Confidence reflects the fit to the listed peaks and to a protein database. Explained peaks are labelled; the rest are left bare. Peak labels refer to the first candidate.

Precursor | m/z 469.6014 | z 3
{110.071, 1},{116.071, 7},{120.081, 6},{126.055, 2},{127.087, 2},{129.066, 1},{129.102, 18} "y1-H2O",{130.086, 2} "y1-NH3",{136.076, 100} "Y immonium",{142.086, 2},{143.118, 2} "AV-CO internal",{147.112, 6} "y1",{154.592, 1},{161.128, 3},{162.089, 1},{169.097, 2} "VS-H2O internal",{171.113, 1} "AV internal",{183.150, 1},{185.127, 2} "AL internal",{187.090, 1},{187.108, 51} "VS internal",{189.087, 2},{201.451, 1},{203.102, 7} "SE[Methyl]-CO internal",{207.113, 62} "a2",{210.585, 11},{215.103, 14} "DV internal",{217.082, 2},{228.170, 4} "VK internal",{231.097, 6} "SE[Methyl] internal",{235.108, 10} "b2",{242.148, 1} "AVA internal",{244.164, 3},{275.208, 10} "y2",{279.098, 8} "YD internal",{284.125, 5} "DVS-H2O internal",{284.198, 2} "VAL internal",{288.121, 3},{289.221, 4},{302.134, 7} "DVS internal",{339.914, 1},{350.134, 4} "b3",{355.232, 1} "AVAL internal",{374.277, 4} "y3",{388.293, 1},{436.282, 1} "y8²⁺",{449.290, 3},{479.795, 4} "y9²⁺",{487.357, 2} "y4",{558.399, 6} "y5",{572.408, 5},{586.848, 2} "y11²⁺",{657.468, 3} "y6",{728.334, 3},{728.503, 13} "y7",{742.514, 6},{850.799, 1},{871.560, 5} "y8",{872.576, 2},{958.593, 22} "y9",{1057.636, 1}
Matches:
- AYDVSE[Methyl]AVALVKK - 90%
Modified residues: methylation on E6
Formula: C64H107N15O20
Mass error: +0.5 ppm
Matched intensity: 83%
Backbone bonds with an ion: 11 of 12
Species: Bacillus subtilis
Neutral mass: 1405.782 Da

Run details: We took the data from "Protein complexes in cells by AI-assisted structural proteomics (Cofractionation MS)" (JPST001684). The biological source of the sample is Bacillus subtilis subsp. subtilis str. 168. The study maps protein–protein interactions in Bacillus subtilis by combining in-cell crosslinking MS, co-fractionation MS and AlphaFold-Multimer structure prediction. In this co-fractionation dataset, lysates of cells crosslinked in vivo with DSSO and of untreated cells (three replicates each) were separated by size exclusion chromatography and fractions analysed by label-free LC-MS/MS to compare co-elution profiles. Sample details: strain: 168. The proteins were cleaved with trypsin. The data come from Q Exactive.